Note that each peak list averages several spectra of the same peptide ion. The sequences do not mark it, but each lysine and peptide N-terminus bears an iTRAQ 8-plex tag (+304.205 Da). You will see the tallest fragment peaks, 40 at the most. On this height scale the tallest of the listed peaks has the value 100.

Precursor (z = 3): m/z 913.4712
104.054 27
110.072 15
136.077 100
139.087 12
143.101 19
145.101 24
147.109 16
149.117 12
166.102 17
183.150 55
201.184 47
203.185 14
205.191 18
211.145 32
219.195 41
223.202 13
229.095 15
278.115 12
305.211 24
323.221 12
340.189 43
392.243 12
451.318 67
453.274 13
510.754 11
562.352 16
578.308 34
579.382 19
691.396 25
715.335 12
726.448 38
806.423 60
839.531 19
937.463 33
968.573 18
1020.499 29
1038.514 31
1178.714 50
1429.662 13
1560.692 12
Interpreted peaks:
104.054	M immonium
136.077	Y immonium
183.150	int. PI-CO
211.145	int. PI
229.095	int. NN
278.115	int. YN
305.211	tag ion
340.189	int. PIE
392.243	b1
451.318	y1
453.274	int. PIEL
562.352	y2-NH3
578.308	b3
579.382	y2
691.396	b4
726.448	y3
806.423	b5
839.531	y4
937.463	b6
968.573	y5
1020.499	b7-H2O
1038.514	b7
1178.714	y7
1429.662	b10
1560.692	b11
Plausible peptides:
#1 SGEIDMTYNNMPIELFQK, 99%
PTMs: only the fixed ones
Molecular formula: C107[13C]14H192N28[15N]2O37S2
Explained intensity: 74%
Cleavages seen: 13 of 17
Residues the ladder does not order: G2-E3, Y8-N10, P12-I13

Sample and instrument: The sample was prepared from Escherichia coli. Dissociation method: HCD.